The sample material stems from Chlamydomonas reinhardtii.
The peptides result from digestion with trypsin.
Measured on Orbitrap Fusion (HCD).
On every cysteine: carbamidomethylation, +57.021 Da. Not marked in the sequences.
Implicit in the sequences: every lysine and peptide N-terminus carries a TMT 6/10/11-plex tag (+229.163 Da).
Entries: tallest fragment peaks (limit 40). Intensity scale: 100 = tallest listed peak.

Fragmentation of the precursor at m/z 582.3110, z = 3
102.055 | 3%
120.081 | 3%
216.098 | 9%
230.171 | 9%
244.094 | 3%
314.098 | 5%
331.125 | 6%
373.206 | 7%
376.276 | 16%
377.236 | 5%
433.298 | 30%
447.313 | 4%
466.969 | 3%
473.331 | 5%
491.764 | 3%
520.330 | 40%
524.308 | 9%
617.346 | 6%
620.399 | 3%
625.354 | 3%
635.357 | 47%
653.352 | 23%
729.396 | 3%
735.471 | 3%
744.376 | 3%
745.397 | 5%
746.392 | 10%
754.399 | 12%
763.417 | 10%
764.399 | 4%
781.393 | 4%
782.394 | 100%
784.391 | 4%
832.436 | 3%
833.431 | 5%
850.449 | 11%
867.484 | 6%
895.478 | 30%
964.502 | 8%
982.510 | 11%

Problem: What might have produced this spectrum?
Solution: FFEEISQDSGK
Confidence: 99%

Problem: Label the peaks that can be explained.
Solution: 782.394 b4; 635.357 y4; 520.330 y3; 433.298 y2; 895.478 b5; 653.352 b3; 376.276 y1; 754.399 a4; 850.449 y6; 982.510 b6; 763.417 y5; 746.392 y5-NH3; 216.098 int. SQ; 524.308 b2; 230.171 whole tag; 964.502 b6-H2O; 373.206 y5-H2O²⁺; 331.125 int. SQD; 617.346 y4-H2O; 867.484 a5; 377.236 b1; 832.436 y6-H2O; 244.094 int. QD; 625.354 a3; 102.055 immonium E; 120.081 immonium F

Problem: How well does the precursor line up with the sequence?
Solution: From the calculated m/z, 582.3101, an error of +1.5 ppm follows.

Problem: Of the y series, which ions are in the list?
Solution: y1, y2, y3, y4, y5 and y6.